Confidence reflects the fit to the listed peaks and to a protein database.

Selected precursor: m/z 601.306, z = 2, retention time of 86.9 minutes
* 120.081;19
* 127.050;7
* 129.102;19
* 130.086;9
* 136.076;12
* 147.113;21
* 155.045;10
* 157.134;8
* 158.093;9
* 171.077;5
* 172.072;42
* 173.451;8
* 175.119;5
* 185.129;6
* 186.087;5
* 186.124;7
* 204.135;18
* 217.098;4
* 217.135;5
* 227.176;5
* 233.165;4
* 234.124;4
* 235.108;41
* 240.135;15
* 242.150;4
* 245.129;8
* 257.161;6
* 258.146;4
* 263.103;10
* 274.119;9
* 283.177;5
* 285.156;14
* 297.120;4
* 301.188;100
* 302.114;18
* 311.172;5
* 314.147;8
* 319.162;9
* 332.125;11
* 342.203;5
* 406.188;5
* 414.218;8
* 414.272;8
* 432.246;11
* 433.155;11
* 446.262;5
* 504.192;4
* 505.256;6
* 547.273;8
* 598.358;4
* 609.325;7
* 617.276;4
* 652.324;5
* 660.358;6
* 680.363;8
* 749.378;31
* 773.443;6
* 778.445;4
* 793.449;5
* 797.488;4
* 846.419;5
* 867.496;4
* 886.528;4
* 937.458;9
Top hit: GNLAN(deam)WMIPGK - highly likely
Modified residues: deamidation on N5; Monoisotopic mass: 1200.5961 Da; Intensity explained: 41%; Backbone bonds with an ion: 7 of 10; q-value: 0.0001; Protein match: 3-oxoacid CoA-transferase, B subunit (dxnH2, D5RCS1); Organism: Fusobacterium nucleatum; Neutral mass: 1200.597 Da
Assigned peaks: 129.10 [y1-18], 130.09 [y1-17], 147.11 [y1], 155.05 [b2-17], 172.07 [b2], 186.12 [y2-18], 204.14 [y2], 257.16 [a3], 283.18 [y3-18], 285.16 [b3], 301.19 [y3], 414.27 [y4], 433.16 [N(deam)WM internal], 504.19 [AN(deam)WM internal], 846.42 [y7]

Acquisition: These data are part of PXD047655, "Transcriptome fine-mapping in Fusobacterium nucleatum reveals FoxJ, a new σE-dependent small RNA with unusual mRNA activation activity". The sample derives from Fusobacterium nucleatum subsp. nucleatum ATCC 23726. Sample conditions: strain: ATCC 23726; material: cells; genome: NZ_CP028109.1. The protease here was trypsin. Instrument: Orbitrap Fusion (fragmentation by HCD).